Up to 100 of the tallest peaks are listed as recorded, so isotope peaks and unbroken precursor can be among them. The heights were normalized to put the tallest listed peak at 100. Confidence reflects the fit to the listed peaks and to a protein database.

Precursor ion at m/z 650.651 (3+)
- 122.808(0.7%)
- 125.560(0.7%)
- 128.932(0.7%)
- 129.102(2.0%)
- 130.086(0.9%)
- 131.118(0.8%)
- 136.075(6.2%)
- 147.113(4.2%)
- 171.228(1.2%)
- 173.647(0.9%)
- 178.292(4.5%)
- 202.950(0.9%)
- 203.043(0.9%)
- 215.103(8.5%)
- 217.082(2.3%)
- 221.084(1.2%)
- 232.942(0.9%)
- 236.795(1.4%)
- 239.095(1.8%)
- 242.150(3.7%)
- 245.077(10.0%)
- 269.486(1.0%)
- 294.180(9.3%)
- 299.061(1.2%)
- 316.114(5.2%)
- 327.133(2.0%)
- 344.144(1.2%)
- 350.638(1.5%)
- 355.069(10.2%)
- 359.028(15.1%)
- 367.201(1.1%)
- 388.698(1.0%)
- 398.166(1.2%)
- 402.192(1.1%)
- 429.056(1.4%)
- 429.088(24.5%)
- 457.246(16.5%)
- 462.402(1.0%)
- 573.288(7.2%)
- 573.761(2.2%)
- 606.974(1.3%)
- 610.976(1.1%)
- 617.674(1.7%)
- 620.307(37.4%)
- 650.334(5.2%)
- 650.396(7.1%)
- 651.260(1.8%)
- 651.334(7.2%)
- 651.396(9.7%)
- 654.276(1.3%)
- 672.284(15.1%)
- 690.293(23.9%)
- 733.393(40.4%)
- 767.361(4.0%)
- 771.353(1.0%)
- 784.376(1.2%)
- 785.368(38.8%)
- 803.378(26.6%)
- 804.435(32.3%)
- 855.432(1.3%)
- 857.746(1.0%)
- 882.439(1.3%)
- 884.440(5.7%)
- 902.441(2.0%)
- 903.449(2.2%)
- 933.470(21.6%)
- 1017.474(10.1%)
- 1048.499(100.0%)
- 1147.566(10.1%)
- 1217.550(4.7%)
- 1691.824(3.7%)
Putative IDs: {"ETKDTDIVDEAIYYFK": "99%"}
Modifications: none | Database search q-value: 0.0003 | Protein: Actin-related protein 2/3 complex subunit 3 (Arpc3, Q9JM76) | Location: 35-50 | Taxon: Mus musculus | Observed mass: 1948.931 Da | Order not shown by the fragments: E1-D6
Annotated peaks:
- y1-H2O, 129.10
- y1-NH3, 130.09
- imm Y, 136.08
- y1, 147.11
- internal-VD, 215.10
- internal-DT, 217.08
- internal-DE, 245.08
- y2, 294.18
- internal-DEA, 316.11
- internal-YY, 327.13
- internal-VDE, 344.14
- y5^2, 367.20
- b7^2, 402.19
- y3, 457.25
- b10^2, 573.76
- y4, 620.31
- b6-H2O, 672.28
- b6, 690.29
- y5, 733.39
- b7-H2O, 785.37
- b7, 803.38
- y6, 804.44
- b8-H2O, 884.44
- b8, 902.44
- b8 isotope, 903.45
- y7, 933.47
- b9, 1017.47
- y8, 1048.50
- y9, 1147.57
- b11, 1217.55

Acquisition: The sample under study is from Mus musculus. Short-term expanded CD4+ T cells were lysed in n-dodecyl-β-maltoside buffer. Affinity purification was on Strep-Tactin beads with D-biotin elution, then tryptic digestion. Analysis was on an Orbitrap Fusion Lumos using DDA HCD for the spectral library and SWATH-MS for quantification. The sample: material: CD4+ effector T cells; extract: Strep-Tactin affinity purification of PD-1 complexes. The digestion used trypsin. Acquired on Orbitrap Fusion Lumos. Charge deconvolution was applied to those fragments whose charge was readable.